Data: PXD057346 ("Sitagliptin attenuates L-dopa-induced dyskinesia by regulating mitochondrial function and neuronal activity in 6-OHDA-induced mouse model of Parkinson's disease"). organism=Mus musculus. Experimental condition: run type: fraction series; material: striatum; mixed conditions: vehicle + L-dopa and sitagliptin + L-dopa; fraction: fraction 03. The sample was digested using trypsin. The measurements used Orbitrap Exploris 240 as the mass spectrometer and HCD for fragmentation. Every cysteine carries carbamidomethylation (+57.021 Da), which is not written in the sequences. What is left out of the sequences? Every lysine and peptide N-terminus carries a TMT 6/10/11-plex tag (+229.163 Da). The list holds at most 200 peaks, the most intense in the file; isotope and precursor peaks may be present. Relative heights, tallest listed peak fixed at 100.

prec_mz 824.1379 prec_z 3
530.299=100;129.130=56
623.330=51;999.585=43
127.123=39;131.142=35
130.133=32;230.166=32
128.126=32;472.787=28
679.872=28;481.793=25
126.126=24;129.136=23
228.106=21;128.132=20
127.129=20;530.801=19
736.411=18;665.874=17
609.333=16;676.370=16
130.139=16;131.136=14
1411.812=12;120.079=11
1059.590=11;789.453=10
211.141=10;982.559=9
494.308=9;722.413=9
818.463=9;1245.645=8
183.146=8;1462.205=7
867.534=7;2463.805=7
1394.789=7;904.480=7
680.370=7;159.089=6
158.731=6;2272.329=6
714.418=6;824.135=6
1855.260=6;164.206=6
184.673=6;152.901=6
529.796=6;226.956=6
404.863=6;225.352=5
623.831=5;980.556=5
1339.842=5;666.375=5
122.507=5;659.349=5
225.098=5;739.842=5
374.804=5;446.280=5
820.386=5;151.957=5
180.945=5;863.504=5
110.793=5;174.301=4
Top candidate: ELKDN(+0.98)GELLPILKGEN (90%)
PTMs: deamidation on N5; Elemental formula: C102[13C]12H191N22[15N]3O34; Mass error: -15.4 ppm; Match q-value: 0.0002; Protein: Glutaredoxin-3 (Glrx3, Q9CQM9); Location: 322-337; Organism: Mus musculus
Marked peaks: 126.126 reporter ion, 127.123 reporter ion, 127.129 reporter ion, 128.126 reporter ion, 128.132 reporter ion, 129.130 reporter ion, 129.136 reporter ion, 130.133 reporter ion, 130.139 reporter ion, 131.136 reporter ion, 131.142 reporter ion, 183.146 LP-CO internal, 211.141 LP internal, 230.166 whole tag, 472.787 b4²⁺, 530.299 b5²⁺, 530.801 b5²⁺ 13C, 623.330 b7²⁺, 623.831 b7²⁺ 13C, 659.349 y4-NH3, 676.370 y4, 679.872 b8²⁺, 680.370 b8²⁺ 13C, 736.411 b9²⁺, 789.453 y5, 818.463 prec-NH3³⁺, 824.135 prec³⁺, 867.534 PILKGE internal, 982.559 y7-NH3, 999.585 y7, 1059.590 b5, 1245.645 b7, 1394.789 y11-NH3, 1411.812 y11